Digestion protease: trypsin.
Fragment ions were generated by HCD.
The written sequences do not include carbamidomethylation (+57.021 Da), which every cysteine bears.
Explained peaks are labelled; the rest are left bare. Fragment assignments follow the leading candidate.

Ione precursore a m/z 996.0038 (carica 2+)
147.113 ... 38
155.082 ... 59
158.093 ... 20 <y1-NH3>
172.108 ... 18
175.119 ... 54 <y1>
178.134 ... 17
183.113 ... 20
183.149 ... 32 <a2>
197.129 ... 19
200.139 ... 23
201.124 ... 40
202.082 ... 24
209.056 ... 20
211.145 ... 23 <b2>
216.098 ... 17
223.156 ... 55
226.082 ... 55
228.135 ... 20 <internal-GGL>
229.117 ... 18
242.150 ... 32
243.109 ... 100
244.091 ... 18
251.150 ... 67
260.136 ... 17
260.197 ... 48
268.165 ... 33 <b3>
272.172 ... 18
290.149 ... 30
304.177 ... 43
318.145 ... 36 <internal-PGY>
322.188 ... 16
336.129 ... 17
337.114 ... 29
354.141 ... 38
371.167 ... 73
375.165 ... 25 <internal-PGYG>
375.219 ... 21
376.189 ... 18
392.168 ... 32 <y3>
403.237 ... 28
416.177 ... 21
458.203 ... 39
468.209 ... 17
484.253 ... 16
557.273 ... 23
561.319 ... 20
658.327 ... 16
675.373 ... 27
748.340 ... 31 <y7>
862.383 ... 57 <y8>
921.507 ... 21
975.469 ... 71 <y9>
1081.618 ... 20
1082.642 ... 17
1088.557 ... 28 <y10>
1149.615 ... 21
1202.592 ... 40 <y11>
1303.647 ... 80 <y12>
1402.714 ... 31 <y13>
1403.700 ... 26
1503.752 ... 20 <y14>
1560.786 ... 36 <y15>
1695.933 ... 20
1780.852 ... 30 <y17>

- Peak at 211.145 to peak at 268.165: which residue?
  Here the gap is 57.020, a match for glycine (G) with its residue mass of 57.021.

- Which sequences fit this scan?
  LPGYGTVTNIINGGLECGR
Probability correct: 0.99
Probably mixed in: NQQLQDLDLFVNSVDLK, 2+, precursor 995.02. Ions: y1 147.113, b2 243.109, y2 260.197, b3 371.167, b4 484.253, y8 921.507, y10 1149.615